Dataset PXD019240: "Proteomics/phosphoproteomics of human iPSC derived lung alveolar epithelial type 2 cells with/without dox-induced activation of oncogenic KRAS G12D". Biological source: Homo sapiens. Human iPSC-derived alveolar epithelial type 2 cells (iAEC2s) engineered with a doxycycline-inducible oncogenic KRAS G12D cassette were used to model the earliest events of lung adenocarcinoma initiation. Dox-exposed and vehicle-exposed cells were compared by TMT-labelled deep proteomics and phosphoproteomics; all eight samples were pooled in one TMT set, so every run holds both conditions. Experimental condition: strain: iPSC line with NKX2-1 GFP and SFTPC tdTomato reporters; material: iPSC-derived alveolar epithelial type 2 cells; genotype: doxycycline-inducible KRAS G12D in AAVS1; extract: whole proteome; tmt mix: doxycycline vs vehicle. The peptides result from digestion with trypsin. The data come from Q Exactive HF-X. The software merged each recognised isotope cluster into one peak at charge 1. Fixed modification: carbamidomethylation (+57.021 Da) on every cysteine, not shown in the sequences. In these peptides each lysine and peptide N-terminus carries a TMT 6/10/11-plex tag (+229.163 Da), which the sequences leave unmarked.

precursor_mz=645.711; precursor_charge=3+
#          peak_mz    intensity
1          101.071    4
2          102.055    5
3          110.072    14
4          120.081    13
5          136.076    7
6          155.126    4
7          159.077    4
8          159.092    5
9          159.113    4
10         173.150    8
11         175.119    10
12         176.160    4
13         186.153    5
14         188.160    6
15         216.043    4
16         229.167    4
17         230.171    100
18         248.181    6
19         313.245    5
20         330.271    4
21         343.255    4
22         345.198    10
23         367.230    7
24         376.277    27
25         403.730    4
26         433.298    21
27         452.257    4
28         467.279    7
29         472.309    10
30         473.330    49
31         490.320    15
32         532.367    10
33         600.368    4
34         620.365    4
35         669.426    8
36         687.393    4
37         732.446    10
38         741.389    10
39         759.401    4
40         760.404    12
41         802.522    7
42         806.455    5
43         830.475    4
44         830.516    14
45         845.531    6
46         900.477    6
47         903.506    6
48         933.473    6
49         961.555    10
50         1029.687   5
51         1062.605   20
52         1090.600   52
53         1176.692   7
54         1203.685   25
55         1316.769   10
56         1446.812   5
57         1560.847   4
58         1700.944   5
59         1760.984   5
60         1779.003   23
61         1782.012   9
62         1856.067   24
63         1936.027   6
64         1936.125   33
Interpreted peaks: 101.071 [Imm-Q]; 102.055 [Imm-E]; 230.171 [tag ion]; 345.198 [b1+]; 376.277 [y1+]; 472.309 [y2-H2O+]; 490.320 [y2+]; 732.446 [y4+]; 802.522 [a3+]; 830.516 [b3+]; 845.531 [y5+]; 961.555 [b4+]; 1062.605 [a5+]; 1090.600 [b5+]; 1203.685 [b6+]; 1316.769 [b7+]
Interpretation: DKQMELLENK
How sure: 99%
PTMs: only the fixed ones; Chemical formula: C76[13C]12H150N17[15N]3O25S; Calculated monoisotopic mass: 1934.1115 Da; Explained intensity: 44%; Bonds covered: 8 of 9; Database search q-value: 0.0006; Protein's organism: Homo sapiens; Measured neutral mass: 1934.111 Da